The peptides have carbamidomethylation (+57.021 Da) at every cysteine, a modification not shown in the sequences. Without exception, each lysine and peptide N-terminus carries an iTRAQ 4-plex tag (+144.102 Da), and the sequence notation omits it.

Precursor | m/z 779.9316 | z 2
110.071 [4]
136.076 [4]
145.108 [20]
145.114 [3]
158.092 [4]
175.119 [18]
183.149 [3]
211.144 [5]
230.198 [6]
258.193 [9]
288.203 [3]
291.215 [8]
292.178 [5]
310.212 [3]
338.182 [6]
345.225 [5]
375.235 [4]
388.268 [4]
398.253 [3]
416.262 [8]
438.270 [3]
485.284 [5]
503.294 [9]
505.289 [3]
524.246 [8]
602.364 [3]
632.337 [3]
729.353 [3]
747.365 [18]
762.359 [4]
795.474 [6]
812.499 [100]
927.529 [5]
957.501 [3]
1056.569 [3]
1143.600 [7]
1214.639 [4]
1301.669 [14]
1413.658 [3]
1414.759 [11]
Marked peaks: y(7) (812.499), whole tag (145.108), y(1) (175.119), b(6) (747.365), y(12) (1301.669), b(4) (503.294), b(1) (258.193), b(3) (416.262), y(10) (1143.600), a(1) (230.198), y(7)-NH3 (795.474), int(PL) (211.144), b(4)-H2O (485.284), b(2) (345.225), y(8) (927.529), y(11) (1214.639), y(1)-NH3 (158.092), a(3) (388.268), y(3) (375.235), b(9) (1056.569), b(8) (957.501), int(PLVQ) (438.270), b(3)-H2O (398.253), b(5) (632.337), int(PL-CO) (183.149), y(5) (602.364), int(PLV) (310.212), b(6)-H2O (729.353), y(2) (288.203)
Top candidate: LSASEDPLVQSLR [confident]
PTMs: only the fixed ones
Chemical formula: C64[13C]3H115N18[15N]O23
Mass error: +0.1 ppm
Share of listed intensity explained: 83%
Backbone bonds with an ion: 11 of 12
Source protein: Lanosterol synthase (Lss, Q8BLN5)
Stretches of unproven order: P7-L8

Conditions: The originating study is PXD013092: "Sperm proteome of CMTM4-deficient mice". The biological source of the sample is Mus musculus. Recorded for this sample: material: sperm; itraq mix: Cmtm4 knockout and wild type. Proteins were digested with trypsin. Tandem mass spectra were obtained on Q Exactive.